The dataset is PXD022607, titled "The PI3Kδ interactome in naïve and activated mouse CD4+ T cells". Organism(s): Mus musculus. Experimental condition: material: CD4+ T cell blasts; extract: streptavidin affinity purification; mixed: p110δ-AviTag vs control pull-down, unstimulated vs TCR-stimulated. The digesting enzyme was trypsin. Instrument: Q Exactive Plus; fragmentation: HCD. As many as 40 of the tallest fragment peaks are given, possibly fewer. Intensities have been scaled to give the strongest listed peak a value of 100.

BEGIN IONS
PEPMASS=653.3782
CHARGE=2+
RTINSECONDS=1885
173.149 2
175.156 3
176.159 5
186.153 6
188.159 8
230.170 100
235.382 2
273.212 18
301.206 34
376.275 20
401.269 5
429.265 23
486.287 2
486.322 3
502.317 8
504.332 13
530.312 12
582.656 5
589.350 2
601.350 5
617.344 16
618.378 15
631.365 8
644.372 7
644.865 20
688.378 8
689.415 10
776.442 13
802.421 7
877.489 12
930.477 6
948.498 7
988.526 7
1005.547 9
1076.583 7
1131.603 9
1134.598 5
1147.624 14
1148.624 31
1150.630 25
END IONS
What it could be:
1. [TMT6plex]-AQTSANQK[TMT6plex] - high, 99%
Mods: a TMT 6/10/11-plex tag on the N-terminus and a TMT 6/10/11-plex tag on K8 | Monoisotopic mass: 1304.7454 Da | Error: -2.7 ppm | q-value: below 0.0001 | Species: Mus musculus | Order not fixed by the main ion series: none
Peak annotations:
m/z 230.170: intact tag
m/z 273.212: a1
m/z 301.206: b1
m/z 376.275: y1
m/z 401.269: a2
m/z 429.265: b2
m/z 486.322: y2-H2O
m/z 502.317: a3
m/z 504.332: y2
m/z 530.312: b3
m/z 589.350: a4
m/z 601.350: y3-NH3
m/z 617.344: b4
m/z 618.378: y3
m/z 644.372: p-H2O²⁺
m/z 644.865: p-NH3²⁺
m/z 688.378: b5
m/z 689.415: y4
m/z 776.442: y5
m/z 802.421: b6
m/z 877.489: y6
m/z 930.477: b7
m/z 988.526: y7-NH3
m/z 1005.547: y7